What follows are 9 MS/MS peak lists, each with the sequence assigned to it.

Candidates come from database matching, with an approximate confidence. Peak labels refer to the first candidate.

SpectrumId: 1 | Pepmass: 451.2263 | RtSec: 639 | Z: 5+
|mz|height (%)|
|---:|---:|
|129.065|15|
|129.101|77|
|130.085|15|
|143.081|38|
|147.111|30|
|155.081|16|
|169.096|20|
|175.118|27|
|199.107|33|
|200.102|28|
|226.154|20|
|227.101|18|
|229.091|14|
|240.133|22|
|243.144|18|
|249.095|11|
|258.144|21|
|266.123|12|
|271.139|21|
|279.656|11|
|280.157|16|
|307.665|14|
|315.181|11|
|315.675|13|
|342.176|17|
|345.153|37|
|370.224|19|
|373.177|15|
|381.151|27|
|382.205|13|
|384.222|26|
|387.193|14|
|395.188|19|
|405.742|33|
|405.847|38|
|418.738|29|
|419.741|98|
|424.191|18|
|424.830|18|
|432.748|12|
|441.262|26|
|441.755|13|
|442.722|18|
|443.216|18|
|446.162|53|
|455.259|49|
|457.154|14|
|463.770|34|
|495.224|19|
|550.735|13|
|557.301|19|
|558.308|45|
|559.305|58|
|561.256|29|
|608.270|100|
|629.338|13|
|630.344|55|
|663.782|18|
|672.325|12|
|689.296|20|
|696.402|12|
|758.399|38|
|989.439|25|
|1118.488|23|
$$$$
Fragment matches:
m/z 147.111: y1
m/z 630.344: y5
m/z 315.675: y5^2
m/z 989.439: y8
m/z 495.224: y8^2
m/z 1118.488: y9
m/z 608.270: y10^2
m/z 405.847: y10^3
m/z 258.144: b2
m/z 696.402: b7
m/z 384.222: b8^2
m/z 419.741: b9^2
m/z 455.259: b10^2
m/z 129.101: y1-18
m/z 130.085: y1-17
m/z 550.735: y9-18^2
m/z 663.782: y11-17^2
m/z 240.133: b2-18
m/z 559.305: b12-17^2
m/z 271.139: internal AAQ
m/z 342.176: internal AAAQ
m/z 382.205: internal PAAAA
m/z 457.154: internal PEDD
Candidates, best first: {"KEAKPAAAAAQPEDDEPKEEK": "confident, 99%"}
Cleavages seen: 10 of 20
Measured neutral mass: 2251.095 Da

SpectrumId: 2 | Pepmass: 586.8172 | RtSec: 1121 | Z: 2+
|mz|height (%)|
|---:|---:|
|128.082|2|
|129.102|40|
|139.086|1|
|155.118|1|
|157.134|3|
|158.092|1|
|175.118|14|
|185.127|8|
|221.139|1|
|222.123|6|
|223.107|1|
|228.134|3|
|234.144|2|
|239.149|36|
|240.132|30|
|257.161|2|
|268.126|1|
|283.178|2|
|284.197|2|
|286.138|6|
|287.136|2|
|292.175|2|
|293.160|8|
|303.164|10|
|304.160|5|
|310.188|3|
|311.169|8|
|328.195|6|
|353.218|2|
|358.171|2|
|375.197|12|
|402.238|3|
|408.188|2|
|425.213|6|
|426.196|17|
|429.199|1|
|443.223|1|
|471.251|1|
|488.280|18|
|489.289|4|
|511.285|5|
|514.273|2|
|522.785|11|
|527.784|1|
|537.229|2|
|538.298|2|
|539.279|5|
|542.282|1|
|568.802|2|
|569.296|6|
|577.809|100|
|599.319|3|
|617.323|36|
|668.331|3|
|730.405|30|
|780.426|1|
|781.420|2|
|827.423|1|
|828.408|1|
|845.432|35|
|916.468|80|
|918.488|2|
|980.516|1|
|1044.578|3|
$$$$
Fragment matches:
m/z 175.118: y1
m/z 304.160: y2
m/z 375.197: y3
m/z 488.280: y4
m/z 617.323: y5
m/z 730.405: y6
m/z 845.432: y7
m/z 916.468: y8
m/z 522.785: y9^2
m/z 257.161: b2
m/z 328.195: b3
m/z 443.223: b4
m/z 158.092: y1-17
m/z 287.136: y2-17
m/z 358.171: y3-17
m/z 471.251: y4-17
m/z 827.423: y7-18
m/z 828.408: y7-17
m/z 514.273: y9-17^2
m/z 239.149: b2-18
m/z 240.132: b2-17
m/z 310.188: b3-18
m/z 311.169: b3-17
m/z 425.213: b4-18
m/z 426.196: b4-17
m/z 538.298: b5-18
m/z 539.279: b5-17
m/z 780.426: b7-18
m/z 577.809: prec-18^2
m/z 157.134: internal LA-28
m/z 185.127: internal LA
m/z 429.199: internal ADIE
Candidates, best first: {"QKADIELAER": "confident, 99%"}
Cleavages seen: 9 of 9
Measured neutral mass: 1171.620 Da

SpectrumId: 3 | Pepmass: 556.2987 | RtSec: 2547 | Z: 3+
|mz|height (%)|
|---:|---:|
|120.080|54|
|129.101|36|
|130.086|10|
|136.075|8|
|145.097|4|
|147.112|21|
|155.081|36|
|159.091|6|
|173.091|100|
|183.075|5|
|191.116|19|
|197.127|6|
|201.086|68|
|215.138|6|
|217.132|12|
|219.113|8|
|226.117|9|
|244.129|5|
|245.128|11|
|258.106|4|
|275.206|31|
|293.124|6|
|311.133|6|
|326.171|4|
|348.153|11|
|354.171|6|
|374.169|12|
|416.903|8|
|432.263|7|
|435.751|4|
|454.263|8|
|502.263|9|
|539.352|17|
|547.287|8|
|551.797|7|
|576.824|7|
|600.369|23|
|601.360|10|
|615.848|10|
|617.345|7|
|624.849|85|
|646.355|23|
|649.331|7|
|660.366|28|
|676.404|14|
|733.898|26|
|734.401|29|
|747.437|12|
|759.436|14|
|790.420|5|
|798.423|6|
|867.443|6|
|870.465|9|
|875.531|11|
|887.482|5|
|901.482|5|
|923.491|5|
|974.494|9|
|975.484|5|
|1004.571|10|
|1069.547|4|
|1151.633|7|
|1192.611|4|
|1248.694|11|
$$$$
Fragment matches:
m/z 147.112: y1
m/z 275.206: y2
m/z 600.369: y5
m/z 747.437: y6
m/z 875.531: y7
m/z 1004.571: y8
m/z 1151.633: y9
m/z 1248.694: y10
m/z 624.849: y10^2
m/z 660.366: y11^2
m/z 733.898: y12^2
m/z 798.423: y13^2
m/z 201.086: b2
m/z 348.153: b3
m/z 129.101: y1-18
m/z 130.086: y1-17
m/z 615.848: y10-18^2
m/z 183.075: b2-18
m/z 173.091: a2
m/z 191.116: internal FA-28
m/z 217.132: internal PF-28
m/z 219.113: internal FA
m/z 244.129: internal DK
m/z 245.128: internal PF
m/z 326.171: internal PLD
m/z 374.169: internal PFE
m/z 454.263: internal PLDK
m/z 502.263: internal PFEK
m/z 649.331: internal PFEKF
m/z 120.080: immonium F
m/z 734.401: y12^2 iso1
Candidates, best first: {"AEFAPFEKFPLDKK": "confident, 99%"}
Cleavages seen: 11 of 13
Measured neutral mass: 1665.874 Da

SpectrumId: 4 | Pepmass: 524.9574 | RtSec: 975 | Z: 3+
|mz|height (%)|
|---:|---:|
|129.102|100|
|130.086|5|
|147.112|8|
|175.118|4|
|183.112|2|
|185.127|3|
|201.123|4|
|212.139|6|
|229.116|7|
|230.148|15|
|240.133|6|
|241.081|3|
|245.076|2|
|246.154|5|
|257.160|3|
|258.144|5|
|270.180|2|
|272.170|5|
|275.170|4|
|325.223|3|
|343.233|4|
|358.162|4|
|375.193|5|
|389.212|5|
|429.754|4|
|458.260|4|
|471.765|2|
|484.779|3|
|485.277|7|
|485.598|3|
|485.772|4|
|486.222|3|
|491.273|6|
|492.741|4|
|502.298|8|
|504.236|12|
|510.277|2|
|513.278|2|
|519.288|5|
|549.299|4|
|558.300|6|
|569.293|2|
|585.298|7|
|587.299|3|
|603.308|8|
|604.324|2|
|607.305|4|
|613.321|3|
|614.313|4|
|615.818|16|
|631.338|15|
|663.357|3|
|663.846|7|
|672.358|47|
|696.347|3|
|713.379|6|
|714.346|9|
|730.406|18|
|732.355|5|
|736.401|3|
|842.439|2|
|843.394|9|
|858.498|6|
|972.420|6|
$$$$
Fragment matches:
m/z 147.112: y1
m/z 275.170: y2
m/z 389.212: y3
m/z 502.298: y4
m/z 631.338: y5
m/z 730.406: y6
m/z 858.498: y7
m/z 429.754: y7^2
m/z 558.300: y9^2
m/z 615.818: y10^2
m/z 672.358: y11^2
m/z 736.401: y12^2
m/z 491.273: y12^3
m/z 230.148: b2
m/z 343.233: b3
m/z 458.260: b4
m/z 587.299: b5
m/z 471.765: b8^2
m/z 129.102: y1-18
m/z 130.086: y1-17
m/z 257.160: y2-18
m/z 258.144: y2-17
m/z 485.277: y4-17
m/z 613.321: y5-18
m/z 614.313: y5-17
m/z 713.379: y6-17
m/z 484.779: y8-18^2
m/z 549.299: y9-18^2
m/z 607.305: y10-17^2
m/z 663.357: y11-18^2
m/z 663.846: y11-17^2
m/z 212.139: b2-18
m/z 325.223: b3-18
m/z 569.293: b5-18
m/z 519.288: prec-17^3
m/z 201.123: internal LD-28
m/z 229.116: internal LD
m/z 245.076: internal DE
m/z 358.162: internal LDE
Candidates, best first: {"TKLDEQKVELNQK": "confident, 99%"}
Cleavages seen: 12 of 12
Measured neutral mass: 1571.850 Da

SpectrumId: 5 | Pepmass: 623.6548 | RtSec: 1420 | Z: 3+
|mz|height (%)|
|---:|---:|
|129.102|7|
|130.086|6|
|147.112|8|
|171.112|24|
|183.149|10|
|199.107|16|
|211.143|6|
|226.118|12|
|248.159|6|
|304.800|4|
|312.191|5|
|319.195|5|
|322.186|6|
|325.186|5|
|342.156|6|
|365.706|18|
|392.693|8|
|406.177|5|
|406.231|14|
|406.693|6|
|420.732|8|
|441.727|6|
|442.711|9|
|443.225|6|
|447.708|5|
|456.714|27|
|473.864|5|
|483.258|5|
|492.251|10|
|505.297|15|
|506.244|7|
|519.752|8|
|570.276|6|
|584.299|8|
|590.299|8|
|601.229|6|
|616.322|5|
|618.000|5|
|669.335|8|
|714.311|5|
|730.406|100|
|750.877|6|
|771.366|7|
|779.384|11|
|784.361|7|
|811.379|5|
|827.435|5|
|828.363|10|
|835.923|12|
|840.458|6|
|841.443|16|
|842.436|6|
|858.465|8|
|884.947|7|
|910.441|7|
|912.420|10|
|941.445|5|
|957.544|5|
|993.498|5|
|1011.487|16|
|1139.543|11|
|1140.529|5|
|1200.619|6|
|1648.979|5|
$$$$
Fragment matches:
m/z 147.112: y1
m/z 248.159: y2
m/z 319.195: y3
m/z 406.231: y4
m/z 505.297: y5
m/z 730.406: y7
m/z 365.706: y7^2
m/z 858.465: y8
m/z 957.544: y9
m/z 1200.619: y11
m/z 750.877: y13^2
m/z 779.384: y14^2
m/z 835.923: y15^2
m/z 199.107: b2
m/z 312.191: b3
m/z 669.335: b6
m/z 784.361: b7
m/z 912.420: b8
m/z 456.714: b8^2
m/z 1011.487: b9
m/z 506.244: b9^2
m/z 1139.543: b10
m/z 570.276: b10^2
m/z 129.102: y1-18
m/z 130.086: y1-17
m/z 616.322: y6-17
m/z 840.458: y8-18
m/z 841.443: y8-17
m/z 420.732: y8-18^2
m/z 447.708: b8-18^2
m/z 171.112: a2
m/z 183.149: internal PI-28
m/z 211.143: internal PI
m/z 226.118: internal QP
m/z 325.186: internal VQP
m/z 483.258: internal PQVSA
m/z 584.299: internal PQVSAT
Candidates, best first: {"TPIGYHDQVQPQVSATK": "confident, 99%"}
Cleavages seen: 13 of 16
Measured neutral mass: 1867.943 Da

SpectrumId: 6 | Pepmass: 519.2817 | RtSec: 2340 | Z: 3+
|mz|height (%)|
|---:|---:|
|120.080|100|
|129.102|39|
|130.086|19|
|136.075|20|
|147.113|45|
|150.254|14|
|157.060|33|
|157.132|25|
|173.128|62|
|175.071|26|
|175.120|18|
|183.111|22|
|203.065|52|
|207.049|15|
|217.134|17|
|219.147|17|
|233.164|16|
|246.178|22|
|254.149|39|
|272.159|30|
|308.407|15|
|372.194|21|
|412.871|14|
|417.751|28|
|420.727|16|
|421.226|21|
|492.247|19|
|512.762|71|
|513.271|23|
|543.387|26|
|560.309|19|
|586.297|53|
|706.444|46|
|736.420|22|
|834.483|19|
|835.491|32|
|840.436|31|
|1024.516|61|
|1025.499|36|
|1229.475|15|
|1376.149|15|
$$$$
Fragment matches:
m/z 147.113: y1
m/z 372.194: y6^2
m/z 840.436: y7
m/z 420.727: y7^2
m/z 1024.516: y9
m/z 512.762: y9^2
m/z 586.297: y10^2
m/z 272.159: b3
m/z 129.102: y1-18
m/z 130.086: y1-17
m/z 183.111: b2-18
m/z 254.149: b3-18
m/z 173.128: a2
m/z 513.271: prec-18^3
m/z 120.080: immonium F
Candidates, best first: {"ISAIFPSPHTVMQK": "fairly confident, 90%"}
Cleavages seen: 6 of 13
Measured neutral mass: 1554.823 Da

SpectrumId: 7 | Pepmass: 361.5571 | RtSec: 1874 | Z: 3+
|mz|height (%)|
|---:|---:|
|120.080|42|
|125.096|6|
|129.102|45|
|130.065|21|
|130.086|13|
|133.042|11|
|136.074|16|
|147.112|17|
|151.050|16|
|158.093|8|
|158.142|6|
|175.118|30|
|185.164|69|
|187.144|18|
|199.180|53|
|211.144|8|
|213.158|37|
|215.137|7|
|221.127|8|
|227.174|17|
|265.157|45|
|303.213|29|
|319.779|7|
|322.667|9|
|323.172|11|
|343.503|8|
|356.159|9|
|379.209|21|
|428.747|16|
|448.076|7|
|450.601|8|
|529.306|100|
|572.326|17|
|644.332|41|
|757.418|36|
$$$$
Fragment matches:
m/z 175.118: y1
m/z 303.213: y2
m/z 529.306: y4
m/z 265.157: y4^2
m/z 644.332: y5
m/z 322.667: y5^2
m/z 757.418: y6
m/z 379.209: y6^2
m/z 428.747: y7^2
m/z 227.174: b2
m/z 158.093: y1-17
m/z 199.180: a2
m/z 185.164: internal LV-28
m/z 213.158: internal LV
Candidates, best first: {"LLVLDPEKR": "confident, 99%"}
Cleavages seen: 6 of 8
Measured neutral mass: 1081.649 Da

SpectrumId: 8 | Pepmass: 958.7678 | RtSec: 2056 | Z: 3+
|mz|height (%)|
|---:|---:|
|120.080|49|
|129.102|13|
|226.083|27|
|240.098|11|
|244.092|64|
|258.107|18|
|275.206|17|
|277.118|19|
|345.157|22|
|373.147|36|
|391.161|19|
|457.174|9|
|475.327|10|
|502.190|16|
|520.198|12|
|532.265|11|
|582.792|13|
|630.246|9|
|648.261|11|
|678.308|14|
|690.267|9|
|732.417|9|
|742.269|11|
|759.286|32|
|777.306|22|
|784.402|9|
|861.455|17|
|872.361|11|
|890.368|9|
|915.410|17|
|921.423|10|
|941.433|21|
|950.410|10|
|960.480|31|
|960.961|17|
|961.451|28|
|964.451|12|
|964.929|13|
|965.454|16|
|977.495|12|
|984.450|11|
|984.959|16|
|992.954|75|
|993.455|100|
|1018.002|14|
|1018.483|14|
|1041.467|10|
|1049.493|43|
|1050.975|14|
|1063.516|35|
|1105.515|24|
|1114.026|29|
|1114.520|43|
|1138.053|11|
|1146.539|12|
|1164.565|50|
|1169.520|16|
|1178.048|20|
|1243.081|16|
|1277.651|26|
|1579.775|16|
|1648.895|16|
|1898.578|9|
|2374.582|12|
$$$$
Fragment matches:
m/z 275.206: y2
m/z 475.327: y4
m/z 732.417: y6
m/z 861.455: y7
m/z 1063.516: y9
m/z 532.265: y9^2
m/z 1164.565: y10
m/z 582.792: y10^2
m/z 1277.651: y11
m/z 1579.775: y14
m/z 964.451: y17^2
m/z 992.954: y18^2
m/z 1049.493: y19^2
m/z 1114.026: y20^2
m/z 1178.048: y21^2
m/z 244.092: b2
m/z 391.161: b3
m/z 520.198: b4
m/z 648.261: b5
m/z 777.306: b6
m/z 129.102: y1-18
m/z 960.961: y18-64^2
m/z 984.450: y18-17^2
m/z 1105.515: y20-17^2
m/z 1169.520: y21-17^2
m/z 226.083: b2-18
m/z 373.147: b3-18
m/z 502.190: b4-18
m/z 630.246: b5-18
m/z 759.286: b6-18
m/z 872.361: b7-18
m/z 240.098: internal EQ-18
m/z 258.107: internal EQ
m/z 277.118: internal FE
m/z 120.080: immonium F
m/z 984.959: y18-17^2 iso1
m/z 993.455: y18^2 iso1
m/z 1114.520: y20^2 iso1
Candidates, best first: {"ENFEQEIGSNM(ox)SSQLTSDEEQTVKK": "confident, 99%"}
Cleavages seen: 15 of 24
Measured neutral mass: 2873.282 Da

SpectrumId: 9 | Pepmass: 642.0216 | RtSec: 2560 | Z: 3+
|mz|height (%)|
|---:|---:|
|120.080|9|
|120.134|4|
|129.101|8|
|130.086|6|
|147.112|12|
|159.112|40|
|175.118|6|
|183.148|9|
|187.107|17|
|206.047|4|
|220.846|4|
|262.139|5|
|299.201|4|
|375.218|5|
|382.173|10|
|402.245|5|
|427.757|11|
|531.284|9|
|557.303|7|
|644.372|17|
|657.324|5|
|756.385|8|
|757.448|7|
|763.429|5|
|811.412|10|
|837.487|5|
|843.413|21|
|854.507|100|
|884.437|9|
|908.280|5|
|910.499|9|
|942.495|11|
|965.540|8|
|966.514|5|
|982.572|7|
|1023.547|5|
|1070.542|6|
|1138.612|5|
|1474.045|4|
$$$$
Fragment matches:
m/z 175.118: y1
m/z 402.245: y3
m/z 531.284: y4
m/z 644.372: y5
m/z 757.448: y6
m/z 854.507: y7
m/z 427.757: y7^2
m/z 982.572: y8
m/z 187.107: b2
m/z 843.413: b8
m/z 942.495: b9
m/z 1070.542: b10
m/z 837.487: y7-17
m/z 965.540: y8-17
m/z 910.499: y16-17^2
m/z 159.112: a2
Candidates, best first: {"SVLDKDANVQPIIENIR": "confident, 99%"}
Cleavages seen: 9 of 16
Measured neutral mass: 1923.043 Da

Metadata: The sample was prepared from Caenorhabditis elegans. Immunoprecipitation-mass spectrometry was used to identify protein components of PGL granules in heat-stressed Caenorhabditis elegans embryos. GFP::PGL-3 was pulled down with GFP-Trap beads from extracts of embryos grown at 26 °C and compared with a GFP-only control pull-down. Experimental condition: material: embryos; treatment: heat stress (26 °C); extract: GFP-Trap immunoprecipitation. The proteins underwent trypsin digestion. Data were collected with HCD fragmentation on Orbitrap Exploris 480.